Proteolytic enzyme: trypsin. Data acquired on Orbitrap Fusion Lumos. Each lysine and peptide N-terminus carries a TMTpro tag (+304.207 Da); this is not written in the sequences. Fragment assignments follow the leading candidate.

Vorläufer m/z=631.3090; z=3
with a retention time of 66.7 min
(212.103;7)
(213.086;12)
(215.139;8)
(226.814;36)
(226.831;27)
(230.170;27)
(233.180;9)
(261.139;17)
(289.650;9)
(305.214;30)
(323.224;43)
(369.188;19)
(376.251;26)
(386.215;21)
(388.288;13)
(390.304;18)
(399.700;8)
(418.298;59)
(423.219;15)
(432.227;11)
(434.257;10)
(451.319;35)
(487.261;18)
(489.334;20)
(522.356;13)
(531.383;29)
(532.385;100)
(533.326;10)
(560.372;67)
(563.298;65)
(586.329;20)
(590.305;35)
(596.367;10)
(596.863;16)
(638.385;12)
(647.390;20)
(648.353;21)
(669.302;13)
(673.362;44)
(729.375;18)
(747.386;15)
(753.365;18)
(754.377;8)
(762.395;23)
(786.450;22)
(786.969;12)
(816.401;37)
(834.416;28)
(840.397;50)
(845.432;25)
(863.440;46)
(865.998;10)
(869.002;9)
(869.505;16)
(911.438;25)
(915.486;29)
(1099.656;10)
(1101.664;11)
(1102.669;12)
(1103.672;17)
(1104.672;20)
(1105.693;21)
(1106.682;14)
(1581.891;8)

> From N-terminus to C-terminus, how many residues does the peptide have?
Number of residues: 14.

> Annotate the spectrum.
305.214  intact tag
434.257  b1
563.298  b2
590.305  y5
729.375  b4-H2O
747.386  b4
753.365  y6
816.401  b5-H2O
834.416  b5
840.397  y7
911.438  y8

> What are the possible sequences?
{"EEPSSFASYGTWAR": "high"}
Further peaks fit a co-eluting peptide: LDDNTIEISVTPNR [z=3] - y3 386.215, y4 487.261, b2 533.326, y5 586.329, b3 648.353, y6 673.362, b4 762.395, y7 786.450, b5 863.440, y8 915.486